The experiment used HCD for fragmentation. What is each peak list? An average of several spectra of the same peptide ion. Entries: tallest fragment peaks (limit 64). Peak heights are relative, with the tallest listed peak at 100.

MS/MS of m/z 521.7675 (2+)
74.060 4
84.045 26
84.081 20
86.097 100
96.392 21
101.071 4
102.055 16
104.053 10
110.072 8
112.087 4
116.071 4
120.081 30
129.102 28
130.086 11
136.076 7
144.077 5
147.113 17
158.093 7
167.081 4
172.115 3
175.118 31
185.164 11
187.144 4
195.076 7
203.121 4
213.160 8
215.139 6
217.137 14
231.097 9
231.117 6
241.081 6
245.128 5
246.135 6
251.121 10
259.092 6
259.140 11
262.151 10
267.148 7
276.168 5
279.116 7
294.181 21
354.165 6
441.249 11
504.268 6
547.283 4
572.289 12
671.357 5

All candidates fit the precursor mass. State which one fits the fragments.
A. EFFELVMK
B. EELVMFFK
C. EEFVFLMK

Choice B (EELVMFFK). b and y ions matched: 1 for A, 6 for B and 2 for C.

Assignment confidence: almost certain, 99%
Assignments:
- 84.05: imm. E-18
- 84.08: imm. K-17
- 86.10: imm. L/I
- 102.06: a1
- 104.05: imm. M
- 120.08: imm. F
- 129.10: y1-18
- 130.09: y1-17
- 147.11: y1
- 185.16: int. LV-28
- 203.12: int. VM-28
- 213.16: int. LV
- 231.10: a2
- 231.12: int. VM
- 241.08: b2-18
- 251.12: int. MF-28
- 259.09: b2
- 276.17: y2-18
- 279.12: int. MF
- 294.18: y2
- 354.17: b3-18
- 441.25: y3
- 572.29: y4
- 671.36: y5